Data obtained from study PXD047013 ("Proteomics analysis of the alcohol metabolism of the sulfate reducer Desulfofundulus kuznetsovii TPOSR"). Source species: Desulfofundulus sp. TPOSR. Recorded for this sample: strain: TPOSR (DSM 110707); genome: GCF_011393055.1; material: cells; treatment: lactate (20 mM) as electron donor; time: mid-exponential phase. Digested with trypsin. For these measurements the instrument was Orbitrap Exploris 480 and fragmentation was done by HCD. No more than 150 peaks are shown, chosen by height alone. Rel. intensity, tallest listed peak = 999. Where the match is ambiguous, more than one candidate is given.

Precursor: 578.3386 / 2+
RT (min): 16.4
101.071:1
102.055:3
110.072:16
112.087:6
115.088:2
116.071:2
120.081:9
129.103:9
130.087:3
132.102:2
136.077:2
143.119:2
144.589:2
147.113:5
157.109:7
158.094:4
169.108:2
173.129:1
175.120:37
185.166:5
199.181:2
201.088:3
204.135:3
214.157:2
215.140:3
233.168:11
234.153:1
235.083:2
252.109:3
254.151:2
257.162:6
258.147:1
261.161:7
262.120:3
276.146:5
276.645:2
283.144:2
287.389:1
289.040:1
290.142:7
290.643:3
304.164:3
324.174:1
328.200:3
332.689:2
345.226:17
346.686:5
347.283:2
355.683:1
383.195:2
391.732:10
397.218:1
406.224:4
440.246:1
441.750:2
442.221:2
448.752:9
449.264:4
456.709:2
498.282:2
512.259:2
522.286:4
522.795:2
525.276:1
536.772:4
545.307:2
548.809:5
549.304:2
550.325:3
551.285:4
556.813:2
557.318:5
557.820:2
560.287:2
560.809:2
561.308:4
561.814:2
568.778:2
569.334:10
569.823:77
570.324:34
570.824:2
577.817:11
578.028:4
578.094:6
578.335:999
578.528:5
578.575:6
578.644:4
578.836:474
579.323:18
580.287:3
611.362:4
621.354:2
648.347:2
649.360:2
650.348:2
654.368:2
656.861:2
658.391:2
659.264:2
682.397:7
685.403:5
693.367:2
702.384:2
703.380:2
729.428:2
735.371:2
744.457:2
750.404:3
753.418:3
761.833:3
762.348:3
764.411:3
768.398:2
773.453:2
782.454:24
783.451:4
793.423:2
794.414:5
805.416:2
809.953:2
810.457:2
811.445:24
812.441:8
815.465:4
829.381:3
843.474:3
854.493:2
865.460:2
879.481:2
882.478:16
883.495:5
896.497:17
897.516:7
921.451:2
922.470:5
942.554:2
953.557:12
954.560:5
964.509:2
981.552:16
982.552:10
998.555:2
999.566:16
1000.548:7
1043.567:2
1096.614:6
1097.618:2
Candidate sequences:
- RGVNALAEAVR 99%
Calculated monoisotopic mass: 1154.6520 Da; Precursor error: +9.2 ppm; Explained intensity: 60%; Bond coverage: 10 of 10; Measured neutral mass: 1154.663 Da; Cleavage: one end was not made by the enzyme; Stretches of unproven order: none
Peak annotations: [(578.335, "parent++"), (569.823, "parent-NH3++"), (175.120, "y1"), (570.324, "parent-NH3++ 13C"), (811.445, "b8"), (345.226, "y3"), (999.566, "y10"), (981.552, "b10"), (882.478, "b9"), (953.557, "a10"), (569.334, "parent-H2O++"), (982.552, "b10 13C"), (682.397, "b7"), (157.109, "y1-H2O"), (112.087, "imm. R-NH3"), (257.162, "y2-NH3"), (954.560, "a10 13C"), (794.414, "b8-NH3"), (611.362, "b6"), (783.451, "a8"), (406.224, "b8++"), (158.094, "y1-NH3"), (843.474, "y8"), (201.088, "AE internal"), (102.055, "imm. E"), (328.200, "y3-NH3"), (545.307, "y5"), (793.423, "b8-H2O"), (942.554, "y9"), (658.391, "y6"), (964.509, "b10-NH3"), (729.428, "y7"), (854.493, "a9"), (865.460, "b9-NH3"), (570.824, "parent-NH3++ 13C2"), (441.750, "b9++"), (498.282, "b5"), (397.218, "b8-H2O++")]